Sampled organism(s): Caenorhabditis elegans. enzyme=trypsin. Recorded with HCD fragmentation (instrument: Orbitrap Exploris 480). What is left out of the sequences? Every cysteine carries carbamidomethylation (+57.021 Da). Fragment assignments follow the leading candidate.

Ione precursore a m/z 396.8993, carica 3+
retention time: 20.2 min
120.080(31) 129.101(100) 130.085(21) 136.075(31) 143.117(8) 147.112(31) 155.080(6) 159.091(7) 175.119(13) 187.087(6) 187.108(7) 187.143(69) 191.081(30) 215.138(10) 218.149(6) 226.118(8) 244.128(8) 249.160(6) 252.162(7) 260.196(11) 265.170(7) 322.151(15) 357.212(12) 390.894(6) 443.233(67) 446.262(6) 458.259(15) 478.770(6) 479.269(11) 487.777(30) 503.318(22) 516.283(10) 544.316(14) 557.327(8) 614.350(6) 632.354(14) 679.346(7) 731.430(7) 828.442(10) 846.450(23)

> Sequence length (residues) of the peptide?
10 amino acid residues.

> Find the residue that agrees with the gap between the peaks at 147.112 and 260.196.
The gap equals 113.084 and corresponds to leucine or isoleucine (L/I), which has a residue mass of 113.084.

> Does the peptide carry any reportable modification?
No reportable modification.

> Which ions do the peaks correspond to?
147.112 -> y1; 260.196 -> y2; 503.318 -> y4; 252.162 -> y4++; 632.354 -> y5; 731.430 -> y6; 846.450 -> y7; 487.777 -> y8++; 544.316 -> y9++; 215.138 -> b2; 458.259 -> b4; 557.327 -> b5; 129.101 -> y1-H2O; 130.085 -> y1-NH3; 614.350 -> y5-H2O; 357.212 -> y6-H2O++; 828.442 -> y7-H2O; 478.770 -> y8-H2O++; 479.269 -> y8-NH3++; 187.143 -> a2; 390.894 -> parent-H2O+++; 244.128 -> internal-KD

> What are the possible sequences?
TLKDVEDKIK (almost certain)

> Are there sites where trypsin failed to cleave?
Yes: after K3 and K8 (2 in all).

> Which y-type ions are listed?
y1, y2, y4, y5, y6, y7, y8 and y9.

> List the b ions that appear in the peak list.
b2, b4 and b5.